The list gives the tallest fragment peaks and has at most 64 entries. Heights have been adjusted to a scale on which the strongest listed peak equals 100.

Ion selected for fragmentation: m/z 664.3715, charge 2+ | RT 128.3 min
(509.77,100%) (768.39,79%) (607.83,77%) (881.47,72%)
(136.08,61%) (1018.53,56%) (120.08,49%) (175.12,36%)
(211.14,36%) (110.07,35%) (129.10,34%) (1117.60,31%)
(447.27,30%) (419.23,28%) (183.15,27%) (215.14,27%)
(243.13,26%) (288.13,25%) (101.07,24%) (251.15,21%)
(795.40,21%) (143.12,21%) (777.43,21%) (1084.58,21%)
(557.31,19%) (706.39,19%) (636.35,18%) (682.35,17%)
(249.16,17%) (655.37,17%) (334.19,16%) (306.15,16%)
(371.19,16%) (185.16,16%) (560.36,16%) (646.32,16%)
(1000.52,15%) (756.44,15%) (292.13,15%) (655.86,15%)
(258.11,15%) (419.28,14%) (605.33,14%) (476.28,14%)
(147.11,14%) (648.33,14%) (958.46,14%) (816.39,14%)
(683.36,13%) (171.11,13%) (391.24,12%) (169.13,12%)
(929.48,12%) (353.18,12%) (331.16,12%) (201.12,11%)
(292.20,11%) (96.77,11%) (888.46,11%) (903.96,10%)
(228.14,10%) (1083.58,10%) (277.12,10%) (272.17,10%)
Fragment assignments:
* 110.07 = imm(H)
* 136.08 = imm(Y)
* 175.12 = y1
* 183.15 = a2
* 201.12 = internal IS
* 211.14 = b2
* 215.14 = internal TI
* 251.15 = internal HL
* 292.20 = b3-H2O
* 334.19 = internal PVH
* 447.27 = b4
* 476.28 = y4
* 509.77 = y8^2
* 560.36 = b5
* 605.33 = y5
* 607.83 = y10^2
* 655.37 = precursor-H2O^2
* 655.86 = precursor-NH3^2
* 768.39 = y6
* 881.47 = y7
* 1000.52 = y8-H2O
* 1018.53 = y8
* 1117.60 = y9
Peptide: LPVHLYETISR
ID confidence: 99%
PTMs: none; Elemental formula: C61H98N16O17; Monoisotopic mass: 1326.7296 Da; Share of listed intensity explained: 54%; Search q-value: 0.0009; Measured neutral mass: 1326.728 Da; Order taken from the database: T8-S10

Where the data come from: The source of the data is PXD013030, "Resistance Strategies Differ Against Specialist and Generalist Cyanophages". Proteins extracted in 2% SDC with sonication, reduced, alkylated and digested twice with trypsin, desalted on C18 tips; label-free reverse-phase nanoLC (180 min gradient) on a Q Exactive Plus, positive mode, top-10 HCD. Digest: trypsin. Spectra were acquired by HCD fragmentation.